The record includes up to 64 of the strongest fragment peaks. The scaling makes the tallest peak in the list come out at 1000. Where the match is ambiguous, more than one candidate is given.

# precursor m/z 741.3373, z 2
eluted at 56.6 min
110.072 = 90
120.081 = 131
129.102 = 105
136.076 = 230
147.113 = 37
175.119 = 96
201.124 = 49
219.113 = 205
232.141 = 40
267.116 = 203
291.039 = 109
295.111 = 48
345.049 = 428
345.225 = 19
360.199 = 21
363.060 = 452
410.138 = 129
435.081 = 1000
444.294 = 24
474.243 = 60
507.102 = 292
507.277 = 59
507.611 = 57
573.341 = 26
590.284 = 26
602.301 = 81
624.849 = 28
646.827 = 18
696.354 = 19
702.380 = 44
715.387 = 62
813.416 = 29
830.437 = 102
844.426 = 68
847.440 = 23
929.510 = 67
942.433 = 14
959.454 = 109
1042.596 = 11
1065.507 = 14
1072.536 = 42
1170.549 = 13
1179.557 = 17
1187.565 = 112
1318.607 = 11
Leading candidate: YMDLDELQNQGR - 0.99
Chemical formula: C61H96N18O23S
Calculated monoisotopic mass: 1480.6616 Da
Mass error: -1.1 ppm
Backbone bonds with an ion: 11 of 11
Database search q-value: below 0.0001
From protein: Ubiquitin carboxyl-terminal hydrolase 54 (Usp54, Q8BL06)
Protein positions: 720-731
What each peak is:
- 136.076: Y immonium
- 175.119: y1+
- 232.141: y2+
- 267.116: a2+
- 295.111: b2+
- 360.199: y3+
- 410.138: b3+
- 474.243: y4+
- 602.301: y5+
- 715.387: y6+
- 844.426: y7+
- 942.433: y8-NH3+
- 959.454: y8+
- 1072.536: y9+
- 1170.549: y10-NH3+
- 1187.565: y10+
- 1318.607: y11+
Looks chimeric with: FAGAHLGPEGQNLVQEEVVAR (3+, m/z 741.05): b2+ 219.113, y3+ 345.225, y4+ 444.294, y6+ 702.380, y7+ 830.437, y8+ 929.510, y9+ 1042.596, b11+ 1065.507, b12+ 1179.557

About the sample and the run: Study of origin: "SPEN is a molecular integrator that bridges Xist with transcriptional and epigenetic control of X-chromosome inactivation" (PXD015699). Biological source: Mus musculus. Conditions of this sample: material: nuclear extract; extract: GFP-trap immunoprecipitate. Peptides were generated by digestion with trypsin. MS/MS on Q Exactive HF-X, fragmentation by HCD.